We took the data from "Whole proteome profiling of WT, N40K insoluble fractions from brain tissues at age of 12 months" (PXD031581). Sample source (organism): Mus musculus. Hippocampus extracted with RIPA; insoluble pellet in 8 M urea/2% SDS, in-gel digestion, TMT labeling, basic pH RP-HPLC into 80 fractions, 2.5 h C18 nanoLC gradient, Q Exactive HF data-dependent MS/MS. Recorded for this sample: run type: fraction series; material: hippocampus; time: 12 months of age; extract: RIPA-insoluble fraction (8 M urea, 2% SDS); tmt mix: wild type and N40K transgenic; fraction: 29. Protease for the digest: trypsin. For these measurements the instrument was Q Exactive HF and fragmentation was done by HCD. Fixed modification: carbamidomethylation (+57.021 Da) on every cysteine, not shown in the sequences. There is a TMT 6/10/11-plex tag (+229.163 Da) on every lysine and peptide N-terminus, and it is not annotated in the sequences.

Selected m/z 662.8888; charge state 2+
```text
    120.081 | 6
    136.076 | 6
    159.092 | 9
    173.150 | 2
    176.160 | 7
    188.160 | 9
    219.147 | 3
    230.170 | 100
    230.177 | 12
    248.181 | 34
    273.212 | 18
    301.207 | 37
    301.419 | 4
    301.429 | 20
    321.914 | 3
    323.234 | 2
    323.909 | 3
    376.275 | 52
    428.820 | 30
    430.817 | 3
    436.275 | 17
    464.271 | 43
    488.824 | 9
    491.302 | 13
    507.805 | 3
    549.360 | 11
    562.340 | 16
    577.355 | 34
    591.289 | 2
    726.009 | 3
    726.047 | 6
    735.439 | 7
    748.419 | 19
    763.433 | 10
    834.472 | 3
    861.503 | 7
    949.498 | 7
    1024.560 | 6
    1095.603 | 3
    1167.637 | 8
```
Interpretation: AYLWADK - 0.99
Calculated mass: 1323.7593 Da; Share of listed intensity explained: 71%; Bonds covered: 6 of 6; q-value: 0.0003; Organism: Mus musculus; Precursor neutral mass: 1323.763 Da
Peak identities:
- immonium Y, 136.076
- immonium W, 159.092
- whole tag, 230.170
- a1, 273.212
- b1, 301.207
- y1, 376.275
- a2, 436.275
- b2, 464.271
- y2, 491.302
- a3, 549.360
- y3, 562.340
- b3, 577.355
- a4, 735.439
- y4, 748.419
- b4, 763.433
- b5, 834.472
- y5, 861.503
- b6, 949.498
- y6, 1024.560